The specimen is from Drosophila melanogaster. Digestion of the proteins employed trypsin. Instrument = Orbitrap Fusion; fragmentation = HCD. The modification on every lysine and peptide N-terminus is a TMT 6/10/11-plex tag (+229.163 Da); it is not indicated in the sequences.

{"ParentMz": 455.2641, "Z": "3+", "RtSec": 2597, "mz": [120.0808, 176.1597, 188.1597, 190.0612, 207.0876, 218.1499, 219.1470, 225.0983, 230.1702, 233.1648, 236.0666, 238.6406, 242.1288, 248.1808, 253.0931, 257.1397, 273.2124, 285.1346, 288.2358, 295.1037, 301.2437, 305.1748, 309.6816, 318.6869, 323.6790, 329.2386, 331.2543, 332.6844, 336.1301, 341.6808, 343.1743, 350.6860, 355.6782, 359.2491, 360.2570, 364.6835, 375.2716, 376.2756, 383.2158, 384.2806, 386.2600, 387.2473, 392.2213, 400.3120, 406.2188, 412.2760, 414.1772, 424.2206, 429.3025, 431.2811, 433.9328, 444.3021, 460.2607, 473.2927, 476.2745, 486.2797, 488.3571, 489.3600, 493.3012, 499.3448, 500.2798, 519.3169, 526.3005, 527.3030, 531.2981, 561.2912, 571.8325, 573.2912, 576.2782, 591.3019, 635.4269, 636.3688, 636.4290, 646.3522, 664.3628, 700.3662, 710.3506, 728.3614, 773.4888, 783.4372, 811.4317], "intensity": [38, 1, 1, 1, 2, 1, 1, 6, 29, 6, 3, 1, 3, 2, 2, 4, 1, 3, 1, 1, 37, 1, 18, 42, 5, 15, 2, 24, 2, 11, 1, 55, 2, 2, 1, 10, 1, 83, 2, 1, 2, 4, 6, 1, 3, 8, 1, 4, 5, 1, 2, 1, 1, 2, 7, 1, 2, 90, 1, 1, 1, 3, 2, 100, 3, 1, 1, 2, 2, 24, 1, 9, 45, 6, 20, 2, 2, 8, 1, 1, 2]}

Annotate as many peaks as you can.
- Imm-F, 120.0808
- internal DH-CO, 225.0983
- tag ion, 230.1702
- internal DH, 253.0931
- internal HF-CO, 257.1397
- internal HF, 285.1346
- a1, 301.2437
- b1, 329.2386
- b4-H2O²⁺, 355.6782
- y1-NH3, 359.2491
- b4²⁺, 364.6835
- y1, 376.2756
- y4²⁺, 387.2473
- b2-CH4SO, 412.2760
- parent-CH4SO³⁺, 433.9328
- b2, 476.2745
- y2, 489.3600
- b3-CH4SO, 527.3030
- b3-H2O, 573.2912
- b3, 591.3019
- y3, 636.4290
- b4-CH4SO, 664.3628
- a4, 700.3662
- b4-H2O, 710.3506
- b4, 728.3614
- y4, 773.4888
- b5-CH4SO, 811.4317

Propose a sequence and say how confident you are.
VM[Oxidation]DHFIK
How sure: high, 99%

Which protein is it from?
Endoplasmic reticulum chaperone BiP (Hsc70-3, P29844), residues 262 to 268.

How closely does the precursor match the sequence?
Referenced to the computed m/z of 455.2651, the error is -2.2 ppm.

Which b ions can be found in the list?
b1, b2, b3 and b4.